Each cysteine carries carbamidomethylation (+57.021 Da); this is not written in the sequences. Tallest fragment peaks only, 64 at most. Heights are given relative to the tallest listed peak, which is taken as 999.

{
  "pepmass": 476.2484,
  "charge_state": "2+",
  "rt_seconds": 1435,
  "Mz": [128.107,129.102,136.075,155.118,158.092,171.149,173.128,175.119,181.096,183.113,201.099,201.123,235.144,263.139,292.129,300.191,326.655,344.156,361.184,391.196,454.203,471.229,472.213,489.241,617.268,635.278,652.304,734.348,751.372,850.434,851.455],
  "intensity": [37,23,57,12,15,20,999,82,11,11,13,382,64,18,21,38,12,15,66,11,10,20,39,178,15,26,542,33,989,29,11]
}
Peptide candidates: {"TVVYQGER": "99%"}
Modified residues: none; Molecular formula: C41H66N12O14; Calculated mass: 950.4821 Da; Share of listed intensity explained: 96%; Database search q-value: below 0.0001; Cleavage: one end was not made by the enzyme
Annotated peaks:
173.13	a2
751.37	y6
652.30	y5
201.12	b2
489.24	y4
175.12	y1
361.18	y3
235.14	int(VY-CO)
136.08	immonium Y
472.21	y4-NH3
300.19	b3
734.35	y6-NH3
850.43	y7
635.28	y5-NH3
292.13	int(YQ)
471.23	y4-H2O
263.14	int(VY)
344.16	y3-NH3
158.09	y1-NH3
326.66	y5^2
183.11	b2-H2O
391.20	int(VYQ)

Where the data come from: Sample organism: Homo sapiens. Conditioned media (48 h supplement-free culture or L-PRF), 3 kDa ultrafiltration, BCA assay, 10 µg protein trypsin digested; 0.5 µg peptides on Ultimate 3000 nano-LC with Orbitrap Exploris 480, label-free quantitation. The sample: material: L-PRF conditioned medium; extract: conditioned medium, 3 kDa ultrafiltration. For digestion, trypsin was used. Fragmentation method: HCD.